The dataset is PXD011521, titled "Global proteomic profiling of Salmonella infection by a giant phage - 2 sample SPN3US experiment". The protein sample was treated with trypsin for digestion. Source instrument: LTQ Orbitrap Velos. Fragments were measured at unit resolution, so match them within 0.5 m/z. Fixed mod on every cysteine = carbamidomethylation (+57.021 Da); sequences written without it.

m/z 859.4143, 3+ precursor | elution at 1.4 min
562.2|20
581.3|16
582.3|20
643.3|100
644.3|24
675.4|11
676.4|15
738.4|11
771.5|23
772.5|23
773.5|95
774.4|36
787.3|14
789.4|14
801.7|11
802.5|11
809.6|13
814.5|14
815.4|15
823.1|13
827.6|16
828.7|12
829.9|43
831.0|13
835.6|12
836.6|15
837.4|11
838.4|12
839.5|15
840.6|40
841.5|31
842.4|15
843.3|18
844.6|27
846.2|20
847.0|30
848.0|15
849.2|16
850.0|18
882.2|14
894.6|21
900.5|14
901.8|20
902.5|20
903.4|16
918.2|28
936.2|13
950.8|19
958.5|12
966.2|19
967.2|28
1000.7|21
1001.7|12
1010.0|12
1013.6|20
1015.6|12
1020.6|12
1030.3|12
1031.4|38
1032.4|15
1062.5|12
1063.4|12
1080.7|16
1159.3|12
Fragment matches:
643.3 → y6
773.5 → y14++
829.9 → y15++
1031.4 → b10
644.3 → y6 M+1
894.6 → y16++
1080.7 → y20++
1032.4 → b10 M+1
676.4 → b7
789.4 → b8
1030.3 → y19++
1020.6 → y9
Peptide call: TTDVTGTIELPEGVE(me)M(ox)VMPGDNIK - 30%; or TTDVTGTIELPE(me)GVEM(ox)VMPGDNIK - 10%
Measured neutral mass: 2575.221 Da